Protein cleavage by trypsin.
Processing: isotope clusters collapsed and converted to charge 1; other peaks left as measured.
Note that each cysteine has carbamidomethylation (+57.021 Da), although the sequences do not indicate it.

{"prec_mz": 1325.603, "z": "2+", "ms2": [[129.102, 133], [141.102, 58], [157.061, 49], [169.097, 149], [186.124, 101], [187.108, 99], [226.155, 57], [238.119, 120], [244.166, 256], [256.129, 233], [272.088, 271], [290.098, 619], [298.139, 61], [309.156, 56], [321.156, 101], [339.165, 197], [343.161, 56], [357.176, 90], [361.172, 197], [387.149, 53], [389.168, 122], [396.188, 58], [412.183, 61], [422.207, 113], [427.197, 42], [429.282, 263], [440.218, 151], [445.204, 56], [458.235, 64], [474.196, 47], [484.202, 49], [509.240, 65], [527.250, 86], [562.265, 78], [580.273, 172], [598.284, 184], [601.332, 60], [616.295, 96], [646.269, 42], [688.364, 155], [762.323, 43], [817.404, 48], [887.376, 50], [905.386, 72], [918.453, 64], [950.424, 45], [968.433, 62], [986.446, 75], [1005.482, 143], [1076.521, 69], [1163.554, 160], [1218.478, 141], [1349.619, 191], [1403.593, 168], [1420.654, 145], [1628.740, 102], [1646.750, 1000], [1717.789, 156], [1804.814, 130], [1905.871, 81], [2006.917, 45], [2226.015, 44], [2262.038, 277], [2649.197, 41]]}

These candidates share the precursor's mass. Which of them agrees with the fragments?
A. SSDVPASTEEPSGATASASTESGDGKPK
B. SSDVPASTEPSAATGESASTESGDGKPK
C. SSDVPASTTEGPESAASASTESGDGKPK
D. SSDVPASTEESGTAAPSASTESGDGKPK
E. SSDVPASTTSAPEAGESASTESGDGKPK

Answer: E
Count the b and y ions that match: 14 for A, 15 for B, 15 for C, 14 for D and 19 for E.

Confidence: near certain, 99%
Fragment matches: 129.102 -> y1-H2O; 141.102 -> int PA-CO; 157.061 -> b2-H2O; 169.097 -> int PA; 186.124 -> int GK; 226.155 -> y2-H2O; 238.119 -> int PAS-H2O; 244.166 -> y2; 256.129 -> int PAS; 272.088 -> b3-H2O; 290.098 -> b3; 298.139 -> int APE; 357.176 -> int PAST; 361.172 -> a4; 387.149 -> int EAGE; 389.168 -> b4; 429.282 -> y4; 484.202 -> int PEAGE; 601.332 -> y6; 688.364 -> y7; 817.404 -> y8; 918.453 -> y9; 986.446 -> b11-H2O; 1005.482 -> y10; 1076.521 -> y11; 1163.554 -> y12; 1349.619 -> y14; 1420.654 -> y15; 1628.740 -> y17-H2O; 1646.750 -> y17; 1717.789 -> y18; 1804.814 -> y19; 1905.871 -> y20; 2006.917 -> y21; 2262.038 -> y24